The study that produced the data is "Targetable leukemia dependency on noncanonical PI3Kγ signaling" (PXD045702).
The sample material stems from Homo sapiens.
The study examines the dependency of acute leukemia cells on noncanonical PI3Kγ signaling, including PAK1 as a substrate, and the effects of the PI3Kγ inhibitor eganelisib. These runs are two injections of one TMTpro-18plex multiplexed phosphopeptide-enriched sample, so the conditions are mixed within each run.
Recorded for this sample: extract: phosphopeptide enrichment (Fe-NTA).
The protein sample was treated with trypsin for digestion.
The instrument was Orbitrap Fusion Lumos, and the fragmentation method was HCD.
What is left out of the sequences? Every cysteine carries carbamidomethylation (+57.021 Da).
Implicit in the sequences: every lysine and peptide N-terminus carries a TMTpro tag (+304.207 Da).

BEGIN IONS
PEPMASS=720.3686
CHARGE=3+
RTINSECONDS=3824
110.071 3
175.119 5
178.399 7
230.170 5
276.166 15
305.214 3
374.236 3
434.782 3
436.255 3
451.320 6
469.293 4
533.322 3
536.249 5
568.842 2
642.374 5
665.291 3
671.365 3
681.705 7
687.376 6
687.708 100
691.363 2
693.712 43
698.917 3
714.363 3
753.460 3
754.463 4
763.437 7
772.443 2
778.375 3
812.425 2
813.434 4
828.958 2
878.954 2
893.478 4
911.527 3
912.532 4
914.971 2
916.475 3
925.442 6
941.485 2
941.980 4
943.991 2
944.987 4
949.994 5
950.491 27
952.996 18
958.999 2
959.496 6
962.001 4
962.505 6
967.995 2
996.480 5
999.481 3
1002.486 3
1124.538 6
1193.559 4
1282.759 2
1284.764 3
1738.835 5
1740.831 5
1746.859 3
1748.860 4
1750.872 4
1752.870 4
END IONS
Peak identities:
y1 175.12
y2 276.17
y4 536.25
y5 665.29
y6 778.38
y7 925.44
y8 996.48
y9 1124.54
b1 436.26
b2++ 434.78
b6++ 691.36
b8++ 812.43
y10-H3PO4 1193.56
y11-H3PO4++ 813.43
b3-H3PO4++ 469.29
b4-H3PO4++ 533.32
b5-H3PO4++ 568.84
b6-H3PO4++ 642.37
b7-H3PO4++ 698.92
b8-H3PO4++ 763.44
b9-H3PO4++ 828.96
b10-H3PO4++ 893.48
precursor-H3PO4+++ 687.71
precursor-H2O+++ 714.36
cleaved tag 305.21
Candidate sequences:
  MKS[Phospho]QAFIEMETR: 0.99
Modifications: phosphorylation on S3
Molecular formula: C78[13C]14H154N19[15N]4O29PS2
Calculated monoisotopic mass: 2158.0813 Da
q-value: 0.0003
Source protein: Matrin-3 (MATR3, P43243)
Position in protein: 531-542
Species: Homo sapiens
Measured neutral mass: 2158.084 Da